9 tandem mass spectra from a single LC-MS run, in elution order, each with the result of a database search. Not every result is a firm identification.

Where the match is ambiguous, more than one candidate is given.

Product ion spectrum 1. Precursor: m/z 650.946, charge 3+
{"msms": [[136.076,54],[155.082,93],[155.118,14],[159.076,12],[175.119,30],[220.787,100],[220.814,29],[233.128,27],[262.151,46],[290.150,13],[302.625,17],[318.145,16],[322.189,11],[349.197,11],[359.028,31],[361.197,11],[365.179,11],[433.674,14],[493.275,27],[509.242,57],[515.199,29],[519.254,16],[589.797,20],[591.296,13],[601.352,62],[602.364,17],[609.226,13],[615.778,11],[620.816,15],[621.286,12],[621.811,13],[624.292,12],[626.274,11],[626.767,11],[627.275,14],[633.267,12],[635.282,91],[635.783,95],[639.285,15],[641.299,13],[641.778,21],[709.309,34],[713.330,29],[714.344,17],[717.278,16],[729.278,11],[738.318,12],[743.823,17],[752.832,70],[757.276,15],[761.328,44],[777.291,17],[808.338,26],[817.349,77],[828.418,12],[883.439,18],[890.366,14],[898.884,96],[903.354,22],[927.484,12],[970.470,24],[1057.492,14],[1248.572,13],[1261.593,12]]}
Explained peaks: no assignments
Proposed sequence: not identified

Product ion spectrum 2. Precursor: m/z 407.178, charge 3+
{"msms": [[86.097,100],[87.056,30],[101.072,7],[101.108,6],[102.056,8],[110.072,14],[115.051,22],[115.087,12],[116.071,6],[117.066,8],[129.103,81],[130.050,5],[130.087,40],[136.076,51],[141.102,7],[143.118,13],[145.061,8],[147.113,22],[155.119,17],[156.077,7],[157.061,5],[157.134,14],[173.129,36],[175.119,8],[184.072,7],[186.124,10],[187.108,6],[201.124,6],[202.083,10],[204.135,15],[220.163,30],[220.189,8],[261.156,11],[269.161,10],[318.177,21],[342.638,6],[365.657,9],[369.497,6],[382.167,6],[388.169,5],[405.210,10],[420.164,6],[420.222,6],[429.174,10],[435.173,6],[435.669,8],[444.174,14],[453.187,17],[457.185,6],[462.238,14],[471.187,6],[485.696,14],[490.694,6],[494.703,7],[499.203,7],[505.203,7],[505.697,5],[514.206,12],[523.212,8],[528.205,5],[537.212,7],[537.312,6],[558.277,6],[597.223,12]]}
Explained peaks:
147.11,y1+
261.16,y2+
453.19,y7++
115.05,b1+
202.08,b2+
537.21,b9++
129.10,y1-H2O+
130.09,y1-NH3+
505.20,y4-NH3+
444.17,y7-H2O++
184.07,b2-H2O+
471.19,b8-H2O++
528.21,b9-H2O++
87.06,a1+
86.10,imm. L/I
101.11,imm. K
110.07,imm. H
Proposed sequence: (cam)-GSLHMDNM(ox)NK
Reliability: uncertain, 55%
Not ruled out: (cam)-GSLHM(ox)DNMNK (outside chance, 20%); YTQWYC(cam)GGGK (outside chance, 5%)

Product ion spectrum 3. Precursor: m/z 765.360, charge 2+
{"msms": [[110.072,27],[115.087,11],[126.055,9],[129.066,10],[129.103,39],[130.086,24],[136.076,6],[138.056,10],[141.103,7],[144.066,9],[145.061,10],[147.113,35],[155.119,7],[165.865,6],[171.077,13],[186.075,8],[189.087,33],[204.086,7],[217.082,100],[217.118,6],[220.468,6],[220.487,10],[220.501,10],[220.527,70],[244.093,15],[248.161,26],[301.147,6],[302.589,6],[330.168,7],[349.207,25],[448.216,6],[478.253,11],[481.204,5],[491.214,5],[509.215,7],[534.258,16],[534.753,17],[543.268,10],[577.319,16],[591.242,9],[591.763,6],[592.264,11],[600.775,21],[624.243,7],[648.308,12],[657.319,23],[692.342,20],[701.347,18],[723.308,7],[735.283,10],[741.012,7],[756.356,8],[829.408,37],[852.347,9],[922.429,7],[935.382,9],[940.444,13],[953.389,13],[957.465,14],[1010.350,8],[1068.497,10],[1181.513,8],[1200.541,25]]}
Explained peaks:
147.11,y1+
248.16,y2+
349.21,y3+
478.25,y4+
577.32,y5+
692.34,y6+
829.41,y7+
957.47,y8+
543.27,y9++
1200.54,y10+
600.78,y10++
657.32,y11++
217.08,b2+
330.17,b3+
953.39,b8+
1181.51,b10+
129.10,y1-H2O+
130.09,y1-NH3+
940.44,y8-NH3+
1068.50,y9-NH3+
534.26,y9-H2O++
534.75,y9-NH3++
591.76,y10-H2O++
592.26,y10-NH3++
648.31,y11-H2O++
935.38,b8-H2O+
189.09,a2+
756.36,parent-H2O++
244.09,int(N(deam)Q)
481.20,int(HDVE)
509.22,int(N(deam)QQH)
110.07,imm. H
Proposed sequence: SELN(deam)QQHDVETTK
Reliability: probable, 95%
Protein match: 40S ribosomal protein S6 (PF3D7_1342000, Q8IDR9)
Residues: 217-229
Protein's organism: Plasmodium falciparum
Order not fixed by the main ion series: S1-E2

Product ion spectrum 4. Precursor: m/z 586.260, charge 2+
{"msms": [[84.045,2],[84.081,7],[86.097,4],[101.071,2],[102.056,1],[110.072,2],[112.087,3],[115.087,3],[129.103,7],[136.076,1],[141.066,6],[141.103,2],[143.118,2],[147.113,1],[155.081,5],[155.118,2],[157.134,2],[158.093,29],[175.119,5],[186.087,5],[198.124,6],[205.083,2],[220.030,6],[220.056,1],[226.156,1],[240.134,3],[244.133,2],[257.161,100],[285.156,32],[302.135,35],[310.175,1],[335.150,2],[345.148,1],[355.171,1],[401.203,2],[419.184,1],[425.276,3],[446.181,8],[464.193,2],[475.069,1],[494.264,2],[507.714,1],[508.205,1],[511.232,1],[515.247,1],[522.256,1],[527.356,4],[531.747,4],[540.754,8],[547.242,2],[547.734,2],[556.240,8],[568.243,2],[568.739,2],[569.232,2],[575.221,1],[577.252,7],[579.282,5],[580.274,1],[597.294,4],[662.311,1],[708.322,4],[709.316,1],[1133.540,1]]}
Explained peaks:
175.12,y1+
335.15,y2+
464.19,y3+
522.26,b4+
579.28,b5+
708.32,b6+
419.18,b7++
158.09,y1-NH3+
446.18,y3-H2O+
575.22,y4-H2O+
494.26,a4+
577.25,parent-H2O++
84.05,imm. E-H2O
84.08,imm. K-NH3
86.10,imm. L/I
102.06,imm. E
112.09,imm. R-NH3
Proposed sequence: KLLEGEEC(cam)R and a calcium ion in place of two protons (+37.947 Da), position not fixed by the fragments
Reliability: probable, 90%

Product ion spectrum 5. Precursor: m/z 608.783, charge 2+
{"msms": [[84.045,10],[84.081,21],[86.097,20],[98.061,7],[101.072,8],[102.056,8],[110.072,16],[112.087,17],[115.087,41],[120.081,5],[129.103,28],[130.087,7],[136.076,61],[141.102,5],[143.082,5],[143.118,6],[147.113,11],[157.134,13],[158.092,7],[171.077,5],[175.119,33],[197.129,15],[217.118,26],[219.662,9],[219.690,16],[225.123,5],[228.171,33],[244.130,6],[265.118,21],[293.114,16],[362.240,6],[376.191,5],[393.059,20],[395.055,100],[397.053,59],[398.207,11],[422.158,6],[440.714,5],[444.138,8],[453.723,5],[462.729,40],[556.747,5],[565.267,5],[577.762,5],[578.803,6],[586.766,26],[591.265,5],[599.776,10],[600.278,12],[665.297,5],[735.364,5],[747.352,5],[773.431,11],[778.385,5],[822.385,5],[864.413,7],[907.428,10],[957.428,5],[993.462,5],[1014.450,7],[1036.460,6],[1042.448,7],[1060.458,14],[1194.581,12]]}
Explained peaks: no assignments
Proposed sequence: no confident match

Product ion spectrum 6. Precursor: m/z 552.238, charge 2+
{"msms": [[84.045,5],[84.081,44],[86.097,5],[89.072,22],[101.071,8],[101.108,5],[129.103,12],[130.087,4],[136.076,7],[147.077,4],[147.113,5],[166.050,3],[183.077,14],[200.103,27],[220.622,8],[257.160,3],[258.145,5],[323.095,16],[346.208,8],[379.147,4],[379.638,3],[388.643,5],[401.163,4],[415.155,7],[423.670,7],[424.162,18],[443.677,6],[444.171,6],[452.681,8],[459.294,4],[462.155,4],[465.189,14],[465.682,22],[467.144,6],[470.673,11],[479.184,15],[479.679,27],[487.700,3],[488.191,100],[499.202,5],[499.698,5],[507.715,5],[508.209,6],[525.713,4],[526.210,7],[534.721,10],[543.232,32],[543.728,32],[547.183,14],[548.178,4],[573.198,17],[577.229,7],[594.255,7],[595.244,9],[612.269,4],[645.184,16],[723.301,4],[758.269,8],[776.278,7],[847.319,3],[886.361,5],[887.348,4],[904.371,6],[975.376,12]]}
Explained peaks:
147.11,y1+
346.21,y3+
459.29,y4+
904.37,y7+
200.10,b2+
645.18,b5+
758.27,b6+
129.10,y1-H2O+
130.09,y1-NH3+
257.16,y2-H2O+
258.15,y2-NH3+
723.30,y6-H2O+
886.36,y7-H2O+
887.35,y7-NH3+
507.72,y8-H2O++
508.21,y8-NH3++
183.08,b2-NH3+
543.23,parent-H2O++
543.73,parent-NH3++
467.14,int(E(ca)DIA)
84.05,imm. Q-NH3
84.08,imm. K-NH3
86.10,imm. L/I
101.07,imm. Q
101.11,imm. K
136.08,imm. Y
Proposed sequence: AQYEDIAQK with a calcium ion in place of two protons (+37.947 Da); the site is not settled
Reliability: probable, 90%
Protein match: Keratin, type II cytoskeletal 1 (KRT1, P04264)
Residues: 356-364
Protein's organism: Homo sapiens

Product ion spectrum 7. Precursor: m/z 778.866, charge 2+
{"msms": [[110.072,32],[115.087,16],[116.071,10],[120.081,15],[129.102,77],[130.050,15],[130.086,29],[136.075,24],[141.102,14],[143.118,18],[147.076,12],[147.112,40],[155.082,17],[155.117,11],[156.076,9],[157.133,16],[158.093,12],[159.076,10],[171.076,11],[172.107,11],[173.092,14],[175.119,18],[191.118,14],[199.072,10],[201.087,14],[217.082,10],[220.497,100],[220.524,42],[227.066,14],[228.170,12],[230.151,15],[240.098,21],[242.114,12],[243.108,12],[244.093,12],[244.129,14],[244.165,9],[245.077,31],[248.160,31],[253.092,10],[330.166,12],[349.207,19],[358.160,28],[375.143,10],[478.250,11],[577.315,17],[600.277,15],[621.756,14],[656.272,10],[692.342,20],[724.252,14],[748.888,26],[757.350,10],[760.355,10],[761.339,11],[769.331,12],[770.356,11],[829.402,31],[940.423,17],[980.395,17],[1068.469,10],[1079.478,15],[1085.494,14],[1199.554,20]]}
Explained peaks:
147.11,y1+
248.16,y2+
349.21,y3+
478.25,y4+
577.32,y5+
692.34,y6+
829.40,y7+
1199.55,y10+
600.28,y10++
245.08,b2+
358.16,b3+
980.40,b8+
1079.48,b9+
129.10,y1-H2O+
130.09,y1-NH3+
230.15,y2-H2O+
940.42,y8-NH3+
227.07,b2-H2O+
217.08,a2+
330.17,a3+
770.36,parent-NH3++
110.07,imm. H
Proposed sequence: (fo)-SELNQQHDVETTK
Reliability: probable, 85%
Not ruled out: S(fo)ELNQQHDVETTK (outside chance, 5%)
Same sequence; the site is what is uncertain.
Protein match: 40S ribosomal protein S6 (PF3D7_1342000, Q8IDR9)
Residues: 217-229
Protein's organism: Plasmodium falciparum
Order not fixed by the main ion series: S1-E2, N4-Q6

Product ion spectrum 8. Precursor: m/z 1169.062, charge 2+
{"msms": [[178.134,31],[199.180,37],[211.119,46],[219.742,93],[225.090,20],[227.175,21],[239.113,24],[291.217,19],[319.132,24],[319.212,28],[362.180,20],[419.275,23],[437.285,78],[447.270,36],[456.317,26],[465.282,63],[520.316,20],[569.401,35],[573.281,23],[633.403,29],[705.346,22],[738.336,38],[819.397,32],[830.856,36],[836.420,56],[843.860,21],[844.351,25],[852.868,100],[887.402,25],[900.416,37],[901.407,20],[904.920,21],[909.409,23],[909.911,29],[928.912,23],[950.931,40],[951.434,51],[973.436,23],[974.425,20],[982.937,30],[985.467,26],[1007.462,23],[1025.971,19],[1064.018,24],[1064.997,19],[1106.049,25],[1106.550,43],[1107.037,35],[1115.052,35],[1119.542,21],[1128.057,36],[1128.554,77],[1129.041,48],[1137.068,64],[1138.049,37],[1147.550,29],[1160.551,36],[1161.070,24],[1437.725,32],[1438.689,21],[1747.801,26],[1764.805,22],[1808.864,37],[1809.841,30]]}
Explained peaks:
520.32,y4+
633.40,y5+
900.42,y7+
227.18,b2+
465.28,b4+
1437.73,b13+
852.87,b15++
909.41,b16++
456.32,y4-CH4SO+
569.40,y5-CH4SO+
836.42,y7-CH4SO+
447.27,b4-H2O+
843.86,b15-H2O++
844.35,b15-NH3++
199.18,a2+
437.29,a4+
1137.07,parent-CH4SO++
1160.55,parent-NH3++
909.91,b16++ 13C
Proposed sequence: IITHPNFNGNTLDNDIM(ox)LIK with a calcium ion in place of two protons (+37.947 Da) (unlocalised)
Reliability: uncertain, 40%

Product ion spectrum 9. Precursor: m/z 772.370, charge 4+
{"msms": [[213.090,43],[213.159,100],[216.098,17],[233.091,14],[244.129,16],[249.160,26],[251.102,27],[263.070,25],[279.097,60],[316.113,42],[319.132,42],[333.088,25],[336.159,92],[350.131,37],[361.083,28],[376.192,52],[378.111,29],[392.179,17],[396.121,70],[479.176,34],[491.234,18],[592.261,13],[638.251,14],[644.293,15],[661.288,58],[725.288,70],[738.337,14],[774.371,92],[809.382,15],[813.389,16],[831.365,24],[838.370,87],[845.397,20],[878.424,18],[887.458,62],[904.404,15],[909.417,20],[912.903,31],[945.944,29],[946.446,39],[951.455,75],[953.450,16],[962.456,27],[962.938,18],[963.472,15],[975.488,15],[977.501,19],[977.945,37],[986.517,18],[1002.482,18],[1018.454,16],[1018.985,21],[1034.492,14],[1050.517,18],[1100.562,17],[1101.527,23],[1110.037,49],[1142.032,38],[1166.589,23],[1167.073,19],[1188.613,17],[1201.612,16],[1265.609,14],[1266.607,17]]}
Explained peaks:
376.19,y3+
638.25,y5+
725.29,y6+
838.37,y7+
951.46,y8+
1050.52,y9+
1265.61,y11+
845.40,y15++
909.42,y16++
977.95,y17++
1034.49,y18++
1142.03,y20++
213.16,b2+
1018.99,b18++
661.29,y6-CH4SO+
774.37,y7-CH4SO+
887.46,y8-CH4SO+
986.52,y9-CH4SO+
1100.56,y10-CH4SO+
1201.61,y11-CH4SO+
813.39,y15-CH4SO++
945.94,y17-CH4SO++
1110.04,y20-CH4SO++
1002.48,b9-NH3+
953.45,b17-NH3++
316.11,int(DAE)
350.13,int(YDA)
392.18,int(LYD)
479.18,int(YDAE)
946.45,y17-CH4SO++ 13C
1266.61,y11+ 13C
Proposed sequence: VLYDAEISQIHQSVTDTNVILSM(ox)DNSR and a sodium ion in place of a proton (+21.982 Da), position not fixed by the fragments
Reliability: probable, 90%
Protein match: Keratin, type II cytoskeletal 2 epidermal (KRT2, P35908)
Residues: 315-341
Protein's organism: Homo sapiens

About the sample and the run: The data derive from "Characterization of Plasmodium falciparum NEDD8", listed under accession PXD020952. Species sampled: Plasmodium falciparum D10. The study characterises the NEDD8 homolog of the malaria parasite Plasmodium falciparum and asks which parasite proteins it is conjugated to. Parasites expressing HA-tagged PfNEDD8 and wild type parasites were lysed and immunoprecipitated with anti-HA antibodies, and the eluates were analysed by LC-MS/MS, with the wild type immunoprecipitate serving as the non-specific control. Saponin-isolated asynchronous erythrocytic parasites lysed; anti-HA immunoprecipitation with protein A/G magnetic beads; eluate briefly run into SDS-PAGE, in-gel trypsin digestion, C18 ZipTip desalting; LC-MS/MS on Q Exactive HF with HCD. Sample details: strain: D10; material: asexual erythrocytic stage parasites (saponin-isolated); genotype: expressing HA-tagged PfNEDD8; treatment: anti-HA immunoprecipitation; medium: RPMI1640-albumax in human erythrocytes; time: asynchronous culture; extract: anti-HA immunoprecipitate, in-gel trypsin digest. enzyme=trypsin. Instrument and fragmentation method: Q Exactive HF, HCD.